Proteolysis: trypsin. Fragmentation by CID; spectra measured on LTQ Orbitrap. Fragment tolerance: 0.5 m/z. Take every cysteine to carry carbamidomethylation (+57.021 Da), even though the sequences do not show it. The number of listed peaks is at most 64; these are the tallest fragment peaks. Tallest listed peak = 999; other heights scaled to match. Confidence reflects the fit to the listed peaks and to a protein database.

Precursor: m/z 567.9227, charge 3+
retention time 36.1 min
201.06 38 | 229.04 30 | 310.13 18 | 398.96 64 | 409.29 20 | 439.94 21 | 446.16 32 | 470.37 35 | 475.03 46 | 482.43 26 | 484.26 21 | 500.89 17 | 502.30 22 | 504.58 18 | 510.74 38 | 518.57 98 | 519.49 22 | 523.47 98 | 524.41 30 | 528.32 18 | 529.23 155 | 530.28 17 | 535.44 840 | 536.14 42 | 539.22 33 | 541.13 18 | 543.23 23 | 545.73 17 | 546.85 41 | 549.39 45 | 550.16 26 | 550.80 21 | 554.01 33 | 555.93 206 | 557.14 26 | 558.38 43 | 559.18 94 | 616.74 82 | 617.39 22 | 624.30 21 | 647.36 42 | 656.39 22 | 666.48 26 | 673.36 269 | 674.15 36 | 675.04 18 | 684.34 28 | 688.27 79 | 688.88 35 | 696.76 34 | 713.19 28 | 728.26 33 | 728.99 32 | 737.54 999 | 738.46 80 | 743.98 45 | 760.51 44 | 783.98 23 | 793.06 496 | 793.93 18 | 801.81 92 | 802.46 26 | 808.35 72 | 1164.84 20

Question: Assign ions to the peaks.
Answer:
mz,ion
310.13,y2+ +YK
409.29,y3+ +V
808.35,y6+ +Y(+79.97)GV
523.47,y8++ +GT(+79.97)
616.74,y10++ +GE
673.36,y11++ +I
737.54,y12++ +K
801.81,y13++ +E
229.04,b2+ +VE
470.37,b4+ +KI
656.39,b6+ +GE
647.36,b11++
696.76,b12++ +V
446.16,y7-H3PO4++
539.22,y9-H3PO4++
624.30,y11-H3PO4++
793.06,y13-H2O++
398.96,b8-H3PO4++
201.06,a2+
529.23,y13-H2O+++ or y13-NH3+++
535.44,p-H3PO4+++

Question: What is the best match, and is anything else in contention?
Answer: VEKIGEGT(+79.97)Y(+79.97)GVVYK
Confidence: very high